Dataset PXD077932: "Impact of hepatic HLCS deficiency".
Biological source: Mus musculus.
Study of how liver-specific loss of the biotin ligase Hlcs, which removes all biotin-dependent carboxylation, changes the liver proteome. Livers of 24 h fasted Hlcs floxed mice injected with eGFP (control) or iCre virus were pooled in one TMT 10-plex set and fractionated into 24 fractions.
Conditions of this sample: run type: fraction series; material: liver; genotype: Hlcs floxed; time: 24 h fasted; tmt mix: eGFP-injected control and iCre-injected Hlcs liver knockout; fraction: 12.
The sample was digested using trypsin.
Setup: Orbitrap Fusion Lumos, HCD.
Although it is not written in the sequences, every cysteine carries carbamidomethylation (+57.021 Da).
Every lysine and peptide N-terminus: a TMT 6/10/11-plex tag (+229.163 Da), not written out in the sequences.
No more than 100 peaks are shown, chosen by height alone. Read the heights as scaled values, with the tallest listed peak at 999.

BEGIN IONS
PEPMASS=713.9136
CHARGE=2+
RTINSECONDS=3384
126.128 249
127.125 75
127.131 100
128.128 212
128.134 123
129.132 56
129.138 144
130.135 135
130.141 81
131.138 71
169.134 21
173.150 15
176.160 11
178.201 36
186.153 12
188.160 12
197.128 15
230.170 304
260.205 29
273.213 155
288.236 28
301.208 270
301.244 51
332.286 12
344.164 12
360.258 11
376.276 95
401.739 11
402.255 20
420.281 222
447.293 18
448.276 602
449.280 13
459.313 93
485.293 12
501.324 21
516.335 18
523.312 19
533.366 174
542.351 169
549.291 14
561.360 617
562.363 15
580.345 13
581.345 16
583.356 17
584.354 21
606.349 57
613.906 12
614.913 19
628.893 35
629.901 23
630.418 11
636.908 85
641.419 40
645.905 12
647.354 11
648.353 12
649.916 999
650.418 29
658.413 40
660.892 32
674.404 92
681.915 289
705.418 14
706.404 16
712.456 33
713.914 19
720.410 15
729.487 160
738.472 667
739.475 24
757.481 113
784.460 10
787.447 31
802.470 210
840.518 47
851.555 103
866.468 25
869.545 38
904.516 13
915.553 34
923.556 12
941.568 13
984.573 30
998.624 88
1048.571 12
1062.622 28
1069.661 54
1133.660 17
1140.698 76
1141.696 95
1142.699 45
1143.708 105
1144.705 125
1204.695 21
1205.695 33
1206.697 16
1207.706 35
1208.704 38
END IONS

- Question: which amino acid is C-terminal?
  K, that is, lysine.

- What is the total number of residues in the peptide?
  The peptide is 8 residues long.

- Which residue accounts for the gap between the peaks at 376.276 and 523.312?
  The step is 147.036; methionine (M) with oxidation has residue mass 147.035 and matches it.

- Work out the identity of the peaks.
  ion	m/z
y1 +K	376.276
y2 +M[Oxidation]	523.312
y5 +PVM[Oxidation]	866.468
b1 +A	301.208
b2 +F	448.276
b3 +L	561.360
b4 +P	658.413
b5 +V	757.481
b6 +M[Oxidation]	904.516
y2-CH4SO	459.313
y3-CH4SO	606.349
y4-CH4SO	705.418
y5-CH4SO	802.470
y6-CH4SO	915.553
y7-CH4SO	1062.622
b6-CH4SO	840.518
a1	273.213
a2	420.281
a3	533.366
a4	630.418
a5	729.487
parent-CH4SO^2	681.915
parent^2	713.914
int(PVM[Oxidation])	344.164
tag ion	230.170
tag reporter	126.128
tag reporter	127.125
tag reporter	127.131
tag reporter	128.128
tag reporter	128.134
tag reporter	129.132
tag reporter	129.138
tag reporter	130.135
tag reporter	130.141
tag reporter	131.138
b2 isotope	449.280
b3 isotope	562.363

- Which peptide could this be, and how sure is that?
  AFLPVM[Oxidation]M[Oxidation]K, confident

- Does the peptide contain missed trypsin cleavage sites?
  Missed cleavages: none.